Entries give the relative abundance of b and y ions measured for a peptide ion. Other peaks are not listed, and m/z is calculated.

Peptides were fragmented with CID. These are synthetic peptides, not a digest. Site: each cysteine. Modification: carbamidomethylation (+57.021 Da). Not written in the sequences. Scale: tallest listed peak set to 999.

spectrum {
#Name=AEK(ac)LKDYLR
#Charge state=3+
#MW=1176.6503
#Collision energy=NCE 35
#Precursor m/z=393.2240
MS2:
201.09[90] (b2+),
283.65[20] (y4++),
288.20[40] (y2+),
306.69[30] (b5++),
347.70[30] (y5++),
364.20[40] (b6++),
371.19[70] (b3+),
404.24[70] (y6++),
451.27[50] (y3+),
484.28[50] (b4+),
489.29[999] (y7++),
553.81[270] (y8++),
566.29[120] (y4+)
}

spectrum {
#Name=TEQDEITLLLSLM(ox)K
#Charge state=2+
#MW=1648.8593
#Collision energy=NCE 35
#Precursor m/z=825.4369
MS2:
294.15[50] (y2+),
359.16[30] (b3+),
407.23[110] (y3+),
474.18[40] (b4+),
494.26[999] (y4+),
524.33[10] (y9++),
588.85[30] (y10++),
603.23[80] (b5+),
607.35[480] (y5+),
710.39[270] (y12++),
716.31[180] (b6+),
720.43[440] (y6+),
817.36[30] (b7+),
833.52[150] (y7+),
930.44[170] (b8+),
934.56[579] (y8+),
1043.53[330] (b9+),
1047.65[240] (y9+),
1156.61[579] (b10+),
1176.69[90] (y10+),
1243.64[80] (b11+),
1291.72[130] (y11+),
1419.78[80] (y12+),
1503.76[70] (b13+)
}

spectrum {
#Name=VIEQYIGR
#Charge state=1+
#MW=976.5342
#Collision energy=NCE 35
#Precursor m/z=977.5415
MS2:
342.20[40] (b3+),
345.22[40] (y3+),
470.26[80] (b4+),
508.29[70] (y4+),
633.32[240] (b5+),
636.35[999] (y5+),
746.41[50] (b6+),
765.39[60] (y6+),
803.43[20] (b7+),
878.47[40] (y7+)
}

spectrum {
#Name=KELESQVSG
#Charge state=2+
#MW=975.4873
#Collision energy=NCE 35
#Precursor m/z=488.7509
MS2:
163.07[360] (y2+),
258.14[20] (b2+),
262.14[70] (y3+),
358.18[30] (b6++),
371.23[70] (b3+),
390.20[60] (y4+),
407.72[240] (b7++),
451.23[999] (b8++),
477.23[260] (y5+),
500.27[220] (b4+),
587.30[60] (b5+),
606.27[50] (y6+),
715.36[230] (b6+),
719.36[40] (y7+),
814.43[939] (b7+),
848.40[50] (y8+)
}

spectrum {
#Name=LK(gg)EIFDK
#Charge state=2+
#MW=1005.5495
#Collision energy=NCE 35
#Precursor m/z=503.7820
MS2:
147.11[50] (y1+),
261.65[130] (y4++),
262.14[190] (y2+),
299.68[30] (b4++),
356.23[220] (b2+),
373.22[50] (b5++),
409.21[390] (y3+),
430.73[20] (b6++),
447.24[959] (y6++),
485.27[480] (b3+),
522.29[210] (y4+),
598.36[190] (b4+),
651.33[999] (y5+),
745.42[210] (b5+),
860.45[280] (b6+),
893.47[160] (y6+)
}

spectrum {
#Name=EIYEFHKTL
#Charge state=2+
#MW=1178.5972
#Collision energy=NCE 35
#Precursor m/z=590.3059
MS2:
233.15[110] (y2+),
243.13[70] (b2+),
361.24[170] (y3+),
387.71[20] (y6++),
406.20[20] (b3+),
469.24[300] (y7++),
474.23[20] (b7++),
498.30[160] (y4+),
524.76[999] (b8++),
535.24[40] (b4+),
645.37[190] (y5+),
682.31[20] (b5+),
774.41[130] (y6+),
819.37[130] (b6+),
937.48[300] (y7+),
947.46[220] (b7+),
1048.51[130] (b8+)
}

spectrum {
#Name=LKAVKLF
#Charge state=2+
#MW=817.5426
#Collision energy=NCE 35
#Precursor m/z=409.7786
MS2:
166.09[150] (y1+),
242.19[310] (b2+),
279.17[60] (y2+),
313.22[40] (b3+),
327.24[110] (b6++),
353.24[250] (y6++),
412.29[20] (b4+),
506.33[110] (y4+),
540.39[60] (b5+),
577.37[999] (y5+),
653.47[150] (b6+),
705.47[20] (y6+)
}